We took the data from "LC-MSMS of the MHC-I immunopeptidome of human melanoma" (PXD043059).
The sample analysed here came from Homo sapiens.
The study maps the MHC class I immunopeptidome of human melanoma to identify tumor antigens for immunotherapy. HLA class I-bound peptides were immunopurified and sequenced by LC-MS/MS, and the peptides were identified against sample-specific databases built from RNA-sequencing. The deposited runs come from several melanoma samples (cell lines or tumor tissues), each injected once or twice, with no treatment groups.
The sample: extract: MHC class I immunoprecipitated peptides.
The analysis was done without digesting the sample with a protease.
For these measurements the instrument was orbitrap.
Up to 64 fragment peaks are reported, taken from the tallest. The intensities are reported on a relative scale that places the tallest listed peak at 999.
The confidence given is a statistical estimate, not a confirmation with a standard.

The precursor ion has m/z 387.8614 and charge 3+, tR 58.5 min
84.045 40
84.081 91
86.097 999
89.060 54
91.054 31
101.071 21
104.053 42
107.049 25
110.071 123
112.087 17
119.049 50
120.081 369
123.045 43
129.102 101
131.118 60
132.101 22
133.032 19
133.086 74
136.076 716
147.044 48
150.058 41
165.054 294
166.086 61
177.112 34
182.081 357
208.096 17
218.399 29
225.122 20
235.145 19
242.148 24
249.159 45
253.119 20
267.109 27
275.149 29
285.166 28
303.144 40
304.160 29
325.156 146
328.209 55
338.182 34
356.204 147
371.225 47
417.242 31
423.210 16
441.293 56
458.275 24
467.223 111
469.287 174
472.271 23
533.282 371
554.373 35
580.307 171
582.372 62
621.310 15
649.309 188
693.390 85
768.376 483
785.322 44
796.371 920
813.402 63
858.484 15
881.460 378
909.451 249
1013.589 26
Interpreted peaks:
182.081: y1
253.119: y2
267.109: b2
423.210: b3
649.309: b5
325.156: b5(2+)
796.371: b6
909.451: b7
621.310: a5
768.376: a6
881.460: a7
84.045: imm E-18
86.097: imm L/I
110.071: imm H
112.087: imm R-17
120.081: imm F
136.076: imm Y
Peptide candidates: {"HERPEFIAY": "very high, 99%"}
Molecular formula: C54H76N14O15; Theoretical neutral mass: 1160.5615 Da; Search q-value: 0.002; Protein match: Cytochrome c oxidase subunit 6A1, mitochondrial (COX6A1, P12074); Location: 66-74; Observed mass: 1160.562 Da; Order not shown by the fragments: H1-E2, P4-E5